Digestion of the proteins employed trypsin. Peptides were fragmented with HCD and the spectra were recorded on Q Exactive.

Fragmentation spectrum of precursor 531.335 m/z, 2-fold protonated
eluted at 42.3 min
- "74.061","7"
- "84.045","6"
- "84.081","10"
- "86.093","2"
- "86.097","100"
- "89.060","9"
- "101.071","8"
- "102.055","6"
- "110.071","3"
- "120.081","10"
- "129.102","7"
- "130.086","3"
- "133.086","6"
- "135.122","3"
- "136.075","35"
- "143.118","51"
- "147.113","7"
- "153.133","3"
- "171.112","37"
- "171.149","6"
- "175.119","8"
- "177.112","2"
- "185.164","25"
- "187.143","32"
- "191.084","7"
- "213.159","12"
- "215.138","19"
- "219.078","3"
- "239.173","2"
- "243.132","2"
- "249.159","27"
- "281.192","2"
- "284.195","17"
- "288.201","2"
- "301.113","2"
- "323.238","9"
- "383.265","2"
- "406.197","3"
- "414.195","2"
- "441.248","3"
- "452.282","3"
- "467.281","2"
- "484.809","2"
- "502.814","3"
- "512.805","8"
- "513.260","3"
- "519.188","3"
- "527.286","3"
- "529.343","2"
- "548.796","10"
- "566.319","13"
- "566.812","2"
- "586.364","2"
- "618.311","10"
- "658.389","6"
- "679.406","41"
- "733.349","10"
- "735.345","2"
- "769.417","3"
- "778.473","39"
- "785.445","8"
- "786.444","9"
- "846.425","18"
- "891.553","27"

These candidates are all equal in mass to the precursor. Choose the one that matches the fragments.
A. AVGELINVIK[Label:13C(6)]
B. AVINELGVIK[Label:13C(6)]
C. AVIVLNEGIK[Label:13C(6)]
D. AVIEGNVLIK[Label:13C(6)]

Answer C: AVIVLNEGIK[Label:13C(6)]. Matches (b and y ions) = 3 for A, 6 for B, 10 for C and 5 for D.

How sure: 99%
Explained peaks:
84.045 → immonium E-H2O
86.097 → immonium L/I
102.055 → immonium E
135.122 → y1-H2O
143.118 → a2
153.133 → y1
171.112 → b2
185.164 → int(VI-CO)
213.159 → int(VI)
284.195 → b3
301.113 → int(NEG)
323.238 → y3
383.265 → b4
414.195 → int(LNEG)
452.282 → y4
566.319 → y5
679.406 → y6
778.473 → y7
891.553 → y8